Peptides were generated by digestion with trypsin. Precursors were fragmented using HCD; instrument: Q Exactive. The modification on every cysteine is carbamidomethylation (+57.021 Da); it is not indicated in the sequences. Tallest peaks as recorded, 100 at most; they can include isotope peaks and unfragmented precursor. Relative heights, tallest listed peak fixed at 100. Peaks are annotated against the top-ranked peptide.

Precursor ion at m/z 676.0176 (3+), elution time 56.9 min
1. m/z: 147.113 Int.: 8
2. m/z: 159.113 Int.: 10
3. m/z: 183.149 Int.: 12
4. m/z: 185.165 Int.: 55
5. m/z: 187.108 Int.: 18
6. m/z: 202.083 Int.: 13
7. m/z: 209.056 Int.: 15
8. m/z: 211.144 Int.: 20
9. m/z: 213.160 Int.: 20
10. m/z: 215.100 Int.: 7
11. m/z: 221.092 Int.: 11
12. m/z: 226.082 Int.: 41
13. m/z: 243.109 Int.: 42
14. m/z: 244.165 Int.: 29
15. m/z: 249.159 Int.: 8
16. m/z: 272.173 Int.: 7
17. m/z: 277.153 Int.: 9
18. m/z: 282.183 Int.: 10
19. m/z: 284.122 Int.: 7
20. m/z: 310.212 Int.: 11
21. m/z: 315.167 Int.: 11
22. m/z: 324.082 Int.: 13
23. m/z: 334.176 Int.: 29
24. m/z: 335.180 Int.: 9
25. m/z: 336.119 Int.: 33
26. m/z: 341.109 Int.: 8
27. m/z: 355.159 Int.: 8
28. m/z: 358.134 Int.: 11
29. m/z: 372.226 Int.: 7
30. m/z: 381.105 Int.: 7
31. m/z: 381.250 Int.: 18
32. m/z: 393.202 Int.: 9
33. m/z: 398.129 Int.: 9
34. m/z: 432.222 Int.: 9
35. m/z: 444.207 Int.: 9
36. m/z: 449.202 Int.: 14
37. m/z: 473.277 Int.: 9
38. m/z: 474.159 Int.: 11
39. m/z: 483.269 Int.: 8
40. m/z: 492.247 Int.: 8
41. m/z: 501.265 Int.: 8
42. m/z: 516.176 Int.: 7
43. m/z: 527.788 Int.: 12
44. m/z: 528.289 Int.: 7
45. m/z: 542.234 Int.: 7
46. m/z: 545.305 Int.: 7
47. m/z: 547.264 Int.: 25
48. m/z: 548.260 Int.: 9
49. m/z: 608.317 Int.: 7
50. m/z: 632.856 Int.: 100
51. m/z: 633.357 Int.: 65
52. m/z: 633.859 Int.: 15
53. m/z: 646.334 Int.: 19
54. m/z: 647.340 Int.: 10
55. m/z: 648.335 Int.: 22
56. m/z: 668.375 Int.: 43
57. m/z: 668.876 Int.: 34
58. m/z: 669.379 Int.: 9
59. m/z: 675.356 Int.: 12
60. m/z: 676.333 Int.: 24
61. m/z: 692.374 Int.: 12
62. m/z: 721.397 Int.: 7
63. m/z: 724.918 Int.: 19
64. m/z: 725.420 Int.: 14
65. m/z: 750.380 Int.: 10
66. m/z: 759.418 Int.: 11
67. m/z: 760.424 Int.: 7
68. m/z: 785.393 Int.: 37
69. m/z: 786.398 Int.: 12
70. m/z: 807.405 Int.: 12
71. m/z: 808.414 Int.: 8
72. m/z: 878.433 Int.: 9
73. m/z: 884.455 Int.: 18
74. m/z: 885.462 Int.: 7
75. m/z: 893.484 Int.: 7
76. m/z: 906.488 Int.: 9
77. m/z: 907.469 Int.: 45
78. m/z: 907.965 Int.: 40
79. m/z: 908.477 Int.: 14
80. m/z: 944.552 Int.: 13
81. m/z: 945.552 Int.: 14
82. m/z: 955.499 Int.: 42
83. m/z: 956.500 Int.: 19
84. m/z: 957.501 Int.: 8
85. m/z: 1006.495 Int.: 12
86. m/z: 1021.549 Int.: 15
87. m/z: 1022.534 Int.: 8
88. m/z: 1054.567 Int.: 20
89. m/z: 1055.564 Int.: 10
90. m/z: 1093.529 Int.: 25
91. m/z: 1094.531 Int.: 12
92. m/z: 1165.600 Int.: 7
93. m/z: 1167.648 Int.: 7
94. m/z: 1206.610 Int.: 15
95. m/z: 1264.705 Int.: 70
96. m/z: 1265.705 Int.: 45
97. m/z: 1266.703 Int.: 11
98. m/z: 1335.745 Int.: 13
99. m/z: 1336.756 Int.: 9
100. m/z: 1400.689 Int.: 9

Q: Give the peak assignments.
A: y1 +K 147.113, y2 +P 244.165, y3 +Q 372.226, y4 +E 501.265, y5 +F 648.335, y6 +H 785.393, y6^2 393.202, y7 +V 884.455, y8 +A 955.499, y9 +V 1054.567, y9^2 527.788, y10 +L 1167.648, y11 +P 1264.705, y11^2 632.856, y12 +A 1335.745, y12^2 668.375, y13^2 +L 724.918, b2 +NQ 243.109, b3 +D 358.134, b2-17 226.082, b3-17 341.109, b4-17 398.129, internal-PL-28 183.149, internal-PL 211.144, internal-GY 221.092, internal-YL-28 249.159, internal-YL 277.153, internal-LAP 282.183, internal-PLV 310.212, internal-GYL 334.176, internal-DGY 336.119, internal-EQP 355.159, internal-APLV 381.250, internal-DGYL 449.202, internal-HFEQ 542.234, internal-GYL M+1 335.180, y9^2 M+1 528.289, y11^2 M+1 633.357, y11^2 M+2 633.859, y12^2 M+1 668.876, y12^2 M+2 669.379, y13^2 M+1 725.420, y6 M+1 786.398, y7 M+1 885.462, y8 M+1 956.500, y8 M+2 957.501, y9 M+1 1055.564, y11 M+1 1265.705, y11 M+2 1266.703, y12 M+1 1336.756

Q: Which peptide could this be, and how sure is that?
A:
1. NQDGYLAPLVAVHFEQPK (prob. 0.99)
Likely also present: LVSNIVGHLSGAADFIQER [z=3] - b2 213.160, y3 432.222, y4 545.305, y5 692.374, y6 807.405, y7 878.433, y9 1006.495, y10 1093.529, y11 1206.610, y13 1400.689